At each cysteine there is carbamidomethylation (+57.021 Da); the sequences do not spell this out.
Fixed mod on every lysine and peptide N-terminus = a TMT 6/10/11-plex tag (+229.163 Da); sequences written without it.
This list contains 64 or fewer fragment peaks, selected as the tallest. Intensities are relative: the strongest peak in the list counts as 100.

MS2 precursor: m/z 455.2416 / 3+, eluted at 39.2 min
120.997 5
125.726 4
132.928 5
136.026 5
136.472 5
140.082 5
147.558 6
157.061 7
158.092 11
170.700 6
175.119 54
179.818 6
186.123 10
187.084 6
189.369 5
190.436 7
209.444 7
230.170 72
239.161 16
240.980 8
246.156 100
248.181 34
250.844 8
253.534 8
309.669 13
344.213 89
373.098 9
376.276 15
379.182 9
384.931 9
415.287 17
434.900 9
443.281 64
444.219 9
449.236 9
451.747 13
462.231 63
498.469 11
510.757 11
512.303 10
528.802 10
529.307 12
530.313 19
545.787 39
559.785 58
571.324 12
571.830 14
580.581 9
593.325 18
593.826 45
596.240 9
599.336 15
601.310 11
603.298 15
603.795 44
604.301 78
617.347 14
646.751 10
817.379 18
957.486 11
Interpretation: NVSSERSEAR
Estimated confidence: near certain
Formula: C51[13C]4H95N18[15N]O21
Calculated mass: 1362.7054 Da
Precursor mass error: -1.8 ppm
Explained intensity: 55%
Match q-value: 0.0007
Protein: Catenin delta-1 (CTNND1, O60716)
Observed mass: 1362.703 Da
Residues the ladder does not order: S7-E8
Fragment matches:
158.092,y(1)-NH3+
175.119,y(1)+
230.170,intact tag
246.156,y(2)+
309.669,y(5)++
344.213,b(1)+
415.287,a(2)+
443.281,b(2)+
444.219,y(4)-H2O+
449.236,precursor-H2O+++
451.747,b(6)++
462.231,y(4)+
510.757,y(9)++
512.303,b(3)-H2O+
530.313,b(3)+
559.785,b(8)++
599.336,b(4)-H2O+
601.310,y(5)-NH3+
617.347,b(4)+
817.379,y(7)-NH3+

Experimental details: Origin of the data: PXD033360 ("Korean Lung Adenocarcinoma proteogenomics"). This sample is of Homo sapiens origin. Experimental condition: material: lung tissue; clinical group: never-smoker lung adenocarcinoma without EGFR or ALK alteration; extract: tryptic peptides, high-pH reversed-phase fraction, global proteome; fraction: 12. Enzyme: trypsin. Setup: Q Exactive, HCD.